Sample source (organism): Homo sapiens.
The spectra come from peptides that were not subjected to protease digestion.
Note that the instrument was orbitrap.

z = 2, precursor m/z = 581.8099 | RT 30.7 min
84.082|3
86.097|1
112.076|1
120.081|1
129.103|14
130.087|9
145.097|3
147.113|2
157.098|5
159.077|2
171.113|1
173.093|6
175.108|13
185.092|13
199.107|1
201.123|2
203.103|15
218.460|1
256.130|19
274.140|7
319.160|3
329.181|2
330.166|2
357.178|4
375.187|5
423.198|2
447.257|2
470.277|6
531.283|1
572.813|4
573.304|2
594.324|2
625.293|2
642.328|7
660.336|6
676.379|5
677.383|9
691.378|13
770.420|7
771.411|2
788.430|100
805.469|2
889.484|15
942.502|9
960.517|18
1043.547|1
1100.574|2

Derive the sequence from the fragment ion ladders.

Neutral mass 1161.605 Da (precursor m/z 581.8099, 2+).

Stepping through the y ions from the C-terminus, beginning from water plus a proton (19.018):
y1 147.113: +128.095 = K
y3 319.160: +172.047 = a gap (could be D + G, in either order)
y4 447.257: +128.097 = K
y5 594.324: +147.067 = F
y6 691.378: +97.054 = P
y7 788.430: +97.052 = P
y8 889.484: +101.054 = T
y9 960.517: +71.033 = A
Last y ion to MH+: 202.10 = a gap (could be A + M, or C + V, or T + T, in either order)

Beginning at a proton (1.007), read the b ions from the N-terminus:
b2 203.103: +202.096 = a gap (could be A + M, or C + V, or T + T, in either order)
b3 274.140: +71.037 = A
b4 375.187: +101.047 = T

These steps get as far as [202.096]ATPPFK[172.047]K, leaving the gaps open.

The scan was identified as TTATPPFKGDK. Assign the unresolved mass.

202.096 = TT (calculated 202.095)
172.047 = GD (calculated 172.048)
Total: 1161.603 Da calculated, 1161.605 Da from the precursor.

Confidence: very strong
Fragment annotation: 147.113 = y1+, 319.160 = y3+, 447.257 = y4+, 594.324 = y5+, 691.378 = y6+, 788.430 = y7+, 889.484 = y8+, 960.517 = y9+, 531.283 = y10++, 203.103 = b2+, 274.140 = b3+, 375.187 = b4+, 129.103 = y1-H2O+, 130.087 = y1-NH3+, 770.420 = y7-H2O+, 771.411 = y7-NH3+, 942.502 = y9-H2O+, 1043.547 = y10-H2O+, 185.092 = b2-H2O+, 256.130 = b3-H2O+, 357.178 = b4-H2O+, 175.108 = a2+, 145.097 = internal TA-CO, 171.113 = internal TP-CO, 173.093 = internal TA, 199.107 = internal TP, 470.277 = internal PPFK, 642.328 = internal PPFKGD, 84.082 = imm. K-NH3, 120.081 = imm. F